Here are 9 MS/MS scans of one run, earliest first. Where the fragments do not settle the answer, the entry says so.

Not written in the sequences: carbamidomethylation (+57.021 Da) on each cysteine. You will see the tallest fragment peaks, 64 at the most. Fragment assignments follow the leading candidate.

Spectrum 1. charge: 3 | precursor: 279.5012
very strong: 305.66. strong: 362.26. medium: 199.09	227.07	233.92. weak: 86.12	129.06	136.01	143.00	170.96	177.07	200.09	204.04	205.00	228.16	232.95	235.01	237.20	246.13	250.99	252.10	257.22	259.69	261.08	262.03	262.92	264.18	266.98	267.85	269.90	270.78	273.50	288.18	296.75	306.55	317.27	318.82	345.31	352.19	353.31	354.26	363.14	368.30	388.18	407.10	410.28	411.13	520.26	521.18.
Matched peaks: 204.04 -> y2 +GK, 305.66 -> y5^2 +YKD, 227.07 -> b2 +LL, 259.69 -> b4^2 +YK, 199.09 -> a2, 362.26 -> y6^2 or a3, 273.50 -> precursor-18^3
Rank 1: LLYKDGK
Estimated confidence: 0.95
Mass error: +1.7 ppm; Intensity explained: 63%; Bonds covered: 3 of 6; Observed mass: 835.482 Da; Order not fixed by the main ion series: Y3-K4, G6-K7

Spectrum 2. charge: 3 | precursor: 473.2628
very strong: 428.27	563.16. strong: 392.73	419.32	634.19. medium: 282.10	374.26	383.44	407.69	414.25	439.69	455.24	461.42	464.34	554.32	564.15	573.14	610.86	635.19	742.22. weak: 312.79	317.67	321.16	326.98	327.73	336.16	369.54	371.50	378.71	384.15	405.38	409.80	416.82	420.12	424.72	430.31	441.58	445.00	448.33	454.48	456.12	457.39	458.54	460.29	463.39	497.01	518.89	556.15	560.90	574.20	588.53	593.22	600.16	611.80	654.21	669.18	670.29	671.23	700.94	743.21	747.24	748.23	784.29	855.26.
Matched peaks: 374.26 -> y3 +VQK, 634.19 -> y5 +FL, 317.67 -> y5^2, 439.69 -> y7^2 +EN, 428.27 -> b4, 784.29 -> b7 +IEN, 392.73 -> b7^2, 563.16 -> b10-18^2, 635.19 -> y5 13C
Rank 1: EANIIENFLVQK
Estimated confidence: 0.30
Observed mass: 1416.767 Da

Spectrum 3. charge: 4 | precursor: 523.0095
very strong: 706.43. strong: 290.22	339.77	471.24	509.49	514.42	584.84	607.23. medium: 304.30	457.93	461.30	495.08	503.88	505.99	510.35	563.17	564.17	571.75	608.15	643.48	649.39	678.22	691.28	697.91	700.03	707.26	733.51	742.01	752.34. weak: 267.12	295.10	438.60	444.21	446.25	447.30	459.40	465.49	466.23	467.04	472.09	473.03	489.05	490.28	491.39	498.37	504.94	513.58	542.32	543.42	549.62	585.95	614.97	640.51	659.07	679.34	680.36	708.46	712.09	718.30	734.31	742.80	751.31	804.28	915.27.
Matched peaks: 563.17 -> y5, 691.28 -> y6 +Q, 804.28 -> y7 +L, 584.84 -> y10^2 +IHN, 649.39 -> y11^2 +E, 706.43 -> y12^2 +N, 471.24 -> y12^3, 742.01 -> y13^2 +A, 495.08 -> y13^3, 444.21 -> b3 +RTW, 607.23 -> b4 +Y, 304.30 -> b4^2, 678.22 -> b5 +A, 339.77 -> b5^2, 461.30 -> b7^2 +NE, 643.48 -> b10^2 +IHN, 700.03 -> b11^2 +L, 571.75 -> b14^3 +QDA, 509.49 -> b12^3 or b8-17^2, 564.17 -> y5 13C, 608.15 -> b4 13C, 679.34 -> b5 13C
Rank 1: RTWYANEIHNLQDAETK
Estimated confidence: 0.99
Mass error: +3.1 ppm; Intensity explained: 57%; Bonds covered: 9 of 16; Observed mass: 2088.009 Da; Order not fixed by the main ion series: R1-W3, I8-N10, D13-A14, E15-K17

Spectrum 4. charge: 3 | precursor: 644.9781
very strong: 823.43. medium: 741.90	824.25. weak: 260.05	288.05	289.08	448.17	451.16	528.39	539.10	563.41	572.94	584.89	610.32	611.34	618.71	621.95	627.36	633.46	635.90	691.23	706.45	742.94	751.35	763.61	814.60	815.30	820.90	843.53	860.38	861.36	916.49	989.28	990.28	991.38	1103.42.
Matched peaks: 528.39 -> y9^2, 584.89 -> y10^2 +I, 706.45 -> y12^2 +NE, 741.90 -> y13^2 +A, 823.43 -> y14^2 +Y, 611.34 -> y15^3 +W, 288.05 -> b2 +TW, 451.16 -> b3 +Y, 861.36 -> b7-17, 260.05 -> a2
Rank 1: TWYANEIHNLQDAETK
Estimated confidence: 0.90
Mass error: +5.7 ppm; Intensity explained: 68%; Bonds covered: 6 of 15; Observed mass: 1931.912 Da; Order not fixed by the main ion series: N5-E6, H8-K16

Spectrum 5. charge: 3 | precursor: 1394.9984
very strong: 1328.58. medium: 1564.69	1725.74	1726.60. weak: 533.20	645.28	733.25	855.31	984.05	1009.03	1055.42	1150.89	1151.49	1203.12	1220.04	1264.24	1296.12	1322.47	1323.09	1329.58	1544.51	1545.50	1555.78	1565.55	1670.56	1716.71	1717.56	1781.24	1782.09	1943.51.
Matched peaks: 1009.03 -> y18^2, 1203.12 -> y21^2 +EKM, 1564.69 -> y28^2, 1725.74 -> y31^2 +PPQ, 1150.89 -> y31^3, 1296.12 -> y35^3, 1328.58 -> y36^3 +P, 1322.47 -> y36-18^3
Rank 1: EAPPPLQPPQPPSPTEDEKMPPYDEETQAIIDAAQEAR
Estimated confidence: 0.60
Observed mass: 4181.973 Da

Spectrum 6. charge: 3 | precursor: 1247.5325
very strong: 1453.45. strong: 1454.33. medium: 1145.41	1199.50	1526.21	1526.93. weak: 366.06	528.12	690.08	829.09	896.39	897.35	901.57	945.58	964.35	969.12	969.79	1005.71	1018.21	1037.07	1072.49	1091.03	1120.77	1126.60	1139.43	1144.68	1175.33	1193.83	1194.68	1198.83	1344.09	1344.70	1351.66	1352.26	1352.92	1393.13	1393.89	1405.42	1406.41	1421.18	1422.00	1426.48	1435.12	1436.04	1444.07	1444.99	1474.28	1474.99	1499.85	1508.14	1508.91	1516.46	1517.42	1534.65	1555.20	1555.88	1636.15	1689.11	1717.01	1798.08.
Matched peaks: none
Rank 1: none found
Observed mass: 3739.576 Da

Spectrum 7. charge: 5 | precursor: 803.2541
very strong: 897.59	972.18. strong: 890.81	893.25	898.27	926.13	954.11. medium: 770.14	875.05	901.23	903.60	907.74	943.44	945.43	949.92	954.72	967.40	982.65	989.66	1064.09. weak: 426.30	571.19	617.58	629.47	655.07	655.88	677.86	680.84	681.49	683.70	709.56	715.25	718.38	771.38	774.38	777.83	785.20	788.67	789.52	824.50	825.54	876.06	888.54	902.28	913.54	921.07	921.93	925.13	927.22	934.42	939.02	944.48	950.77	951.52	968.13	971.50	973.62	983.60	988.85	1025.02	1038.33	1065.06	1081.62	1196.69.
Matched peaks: 571.19 -> y5, 824.50 -> y15^2, 875.05 -> y16^2 +T, 943.44 -> y17^2 +H, 1025.02 -> y18^2 +Y, 426.30 -> b4, 926.13 -> b16^2, 982.65 -> b17^2 +I, 1064.09 -> b18^2 +Y
Rank 1: KAILPAVHFNRPFLFVIYHTSAQSILFMAKVNNPK
Estimated confidence: 0.90
Mass error: +6.7 ppm; Intensity explained: 17%; Bonds covered: 7 of 34; Observed mass: 4011.234 Da; Order not fixed by the main ion series: K1-L4, P5-V16, S21-K30, V31-K35

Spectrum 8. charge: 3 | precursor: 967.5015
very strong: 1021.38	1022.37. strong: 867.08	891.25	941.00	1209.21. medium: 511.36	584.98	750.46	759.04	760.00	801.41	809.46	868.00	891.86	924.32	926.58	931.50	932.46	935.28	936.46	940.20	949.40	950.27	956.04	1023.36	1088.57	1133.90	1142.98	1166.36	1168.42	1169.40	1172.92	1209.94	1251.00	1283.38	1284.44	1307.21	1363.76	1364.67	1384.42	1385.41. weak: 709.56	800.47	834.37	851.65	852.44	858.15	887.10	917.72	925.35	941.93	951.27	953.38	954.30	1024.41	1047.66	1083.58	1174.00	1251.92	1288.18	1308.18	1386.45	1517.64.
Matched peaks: 924.32 -> y7, 1021.38 -> y8 +P, 511.36 -> y8^2, 1168.42 -> y9 +F, 1283.38 -> y10 +D, 1384.42 -> y11 +T, 1172.92 -> y20^2, 709.56 -> b13^2, 809.46 -> b15^2 +VT, 867.08 -> b16^2 +D, 940.20 -> b17^2 +F, 1251.00 -> b22^2, 1307.21 -> b23^2 +L, 1363.76 -> b24^2 +L, 953.38 -> b9-18, 954.30 -> b9-17, 800.47 -> b15-18^2, 931.50 -> b17-18^2, 759.04 -> b14^2 or b7, 925.35 -> y7 13C, 1022.37 -> y8 13C, 1169.40 -> y9 13C, 1385.41 -> y11 13C
Rank 1: VLNTESDLVNKFGVTDFPSCYLLLR
Estimated confidence: 0.90
Mass error: +1.3 ppm; Intensity explained: 45%; Bonds covered: 10 of 24; Observed mass: 2899.483 Da; Order not fixed by the main ion series: V1-E5, S6-G13, S19-L22

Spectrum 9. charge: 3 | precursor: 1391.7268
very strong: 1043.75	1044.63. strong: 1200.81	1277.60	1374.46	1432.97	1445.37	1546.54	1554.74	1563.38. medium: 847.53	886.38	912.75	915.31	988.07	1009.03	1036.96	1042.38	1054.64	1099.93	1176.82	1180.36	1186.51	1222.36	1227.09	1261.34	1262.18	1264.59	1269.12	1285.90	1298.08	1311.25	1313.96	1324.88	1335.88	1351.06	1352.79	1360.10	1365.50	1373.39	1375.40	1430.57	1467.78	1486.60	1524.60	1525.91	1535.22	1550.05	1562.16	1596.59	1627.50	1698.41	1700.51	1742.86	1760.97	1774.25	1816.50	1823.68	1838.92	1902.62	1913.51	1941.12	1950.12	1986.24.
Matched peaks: none
Rank 1: no confident match
Observed mass: 4172.159 Da

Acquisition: The sample is from Mus musculus. Digest: trypsin. The data come from LTQ Orbitrap Velos. Fragment masses are of low resolution, good to about 0.5 m/z.